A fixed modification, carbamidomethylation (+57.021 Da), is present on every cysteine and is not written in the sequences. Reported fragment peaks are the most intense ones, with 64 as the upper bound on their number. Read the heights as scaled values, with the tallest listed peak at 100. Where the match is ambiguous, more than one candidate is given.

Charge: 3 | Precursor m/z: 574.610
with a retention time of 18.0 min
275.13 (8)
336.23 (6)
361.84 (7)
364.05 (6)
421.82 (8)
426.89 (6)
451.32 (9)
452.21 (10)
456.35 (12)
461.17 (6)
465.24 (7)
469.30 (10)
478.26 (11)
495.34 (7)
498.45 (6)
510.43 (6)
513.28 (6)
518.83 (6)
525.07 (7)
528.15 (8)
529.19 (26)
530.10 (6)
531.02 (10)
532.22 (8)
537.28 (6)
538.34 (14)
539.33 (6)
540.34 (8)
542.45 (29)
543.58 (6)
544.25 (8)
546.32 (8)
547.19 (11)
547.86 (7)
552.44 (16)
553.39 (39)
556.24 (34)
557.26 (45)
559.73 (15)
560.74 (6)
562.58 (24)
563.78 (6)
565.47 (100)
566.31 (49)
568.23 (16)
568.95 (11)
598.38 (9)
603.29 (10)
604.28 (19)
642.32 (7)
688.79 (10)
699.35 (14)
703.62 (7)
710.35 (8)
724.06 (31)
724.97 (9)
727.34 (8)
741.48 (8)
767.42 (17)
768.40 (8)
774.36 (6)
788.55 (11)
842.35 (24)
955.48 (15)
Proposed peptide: M(ox)KTNIYLDEEGHQK (0.99)
Modifications: oxidation on M1 | Molecular formula: C73H116N20O26S | Calculated monoisotopic mass: 1720.8090 Da | Share of listed intensity explained: 25% | Bonds covered: 8 of 13 | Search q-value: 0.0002 | Termini: one end was not made by the enzyme | Order taken from the database: M1-K2, T3-I5, G11-H12, Q13-K14
Assigned peaks: 275.13 y2, 469.30 y4, 598.38 y5, 727.34 y6, 842.35 y7, 421.82 y7++, 955.48 y8, 478.26 y8++, 559.73 y9++, 724.06 y12++, 604.28 b5, 767.42 b6, 498.45 b8++, 451.32 y4-H2O, 452.21 y4-NH3, 710.35 y6-NH3, 568.95 prec-H2O+++, 768.40 b6 M+1

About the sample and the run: Note that the data were acquired on Orbitrap Fusion ETD with CID fragmentation. MS2 resolution: low (0.5 m/z tolerance). Sample: chemically synthesised peptides.